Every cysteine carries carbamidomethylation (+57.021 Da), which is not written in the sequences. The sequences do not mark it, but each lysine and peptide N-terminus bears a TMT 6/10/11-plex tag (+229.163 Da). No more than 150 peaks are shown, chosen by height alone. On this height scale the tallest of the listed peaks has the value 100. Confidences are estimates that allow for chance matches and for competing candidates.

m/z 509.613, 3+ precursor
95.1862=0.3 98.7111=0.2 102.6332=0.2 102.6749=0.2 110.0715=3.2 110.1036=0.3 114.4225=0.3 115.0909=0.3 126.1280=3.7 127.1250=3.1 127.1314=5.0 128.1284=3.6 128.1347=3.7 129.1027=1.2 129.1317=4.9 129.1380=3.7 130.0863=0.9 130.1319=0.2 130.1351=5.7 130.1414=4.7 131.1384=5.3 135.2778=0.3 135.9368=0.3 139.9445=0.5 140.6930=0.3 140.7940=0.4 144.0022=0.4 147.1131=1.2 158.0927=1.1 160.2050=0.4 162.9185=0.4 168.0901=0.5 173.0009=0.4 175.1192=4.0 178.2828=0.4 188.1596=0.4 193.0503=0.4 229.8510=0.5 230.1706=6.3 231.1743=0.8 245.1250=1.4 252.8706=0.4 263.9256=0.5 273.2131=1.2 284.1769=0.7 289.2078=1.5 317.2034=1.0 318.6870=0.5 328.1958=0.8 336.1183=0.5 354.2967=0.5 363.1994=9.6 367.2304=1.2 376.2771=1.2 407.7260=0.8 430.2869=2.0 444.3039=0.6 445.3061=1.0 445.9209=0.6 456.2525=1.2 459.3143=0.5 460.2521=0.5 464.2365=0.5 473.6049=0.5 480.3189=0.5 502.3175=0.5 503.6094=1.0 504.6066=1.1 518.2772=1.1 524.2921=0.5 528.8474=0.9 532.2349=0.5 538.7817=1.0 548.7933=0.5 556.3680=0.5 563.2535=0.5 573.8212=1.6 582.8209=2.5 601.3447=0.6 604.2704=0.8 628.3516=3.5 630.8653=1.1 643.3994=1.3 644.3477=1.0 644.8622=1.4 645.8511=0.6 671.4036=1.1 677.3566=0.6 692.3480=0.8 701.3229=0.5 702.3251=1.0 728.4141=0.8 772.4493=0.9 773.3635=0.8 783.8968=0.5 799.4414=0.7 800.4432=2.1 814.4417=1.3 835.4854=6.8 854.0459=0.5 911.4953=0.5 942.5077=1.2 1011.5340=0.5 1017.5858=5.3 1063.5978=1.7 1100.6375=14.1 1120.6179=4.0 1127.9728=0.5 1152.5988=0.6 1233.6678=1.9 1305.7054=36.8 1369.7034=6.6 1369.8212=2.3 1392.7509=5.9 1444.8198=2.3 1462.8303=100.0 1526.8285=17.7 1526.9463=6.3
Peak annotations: y1 +R = 175.12, y3 +TS = 363.20, y5 +KD = 835.49, y7 +LD = 1063.60, b1 +S = 317.20, b2 +M(ox) = 464.24, b4 +LD = 692.35, b6^2 +KD = 582.82, y1-NH3 = 158.09, y2-NH3 = 245.13, b4-CH4SO = 628.35, b6-CH4SO = 1100.64, b6-H2O^2 = 573.82, a1 = 289.21, precursor-H2O^3 = 503.61, precursor = 1526.83, intact tag = 230.17, reporter ion = 126.13, reporter ion = 127.13, reporter ion = 127.13, reporter ion = 128.13, reporter ion = 128.13, reporter ion = 129.13, reporter ion = 129.14, reporter ion = 130.13, reporter ion = 130.14, reporter ion = 130.14, reporter ion = 131.14, intact tag iso1 = 231.17
Proposed sequence: SM(ox)LDKDTSR
Est. probability: 0.90
Share of listed intensity explained: 34% | Bond coverage: 5 of 8 | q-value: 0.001 | Order not shown by the fragments: L3-D4, K5-D6, T7-S8

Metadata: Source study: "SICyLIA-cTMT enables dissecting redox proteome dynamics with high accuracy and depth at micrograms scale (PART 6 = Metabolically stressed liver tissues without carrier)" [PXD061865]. Species sampled: Mus musculus. Experimental condition: strain: C57BL/6J background; material: liver; tmt channels: wild type and ob/ob mouse livers. The protease here was trypsin. Data were collected on Orbitrap Fusion Lumos. Processing: isotope clusters collapsed and converted to charge 1; other peaks left as measured.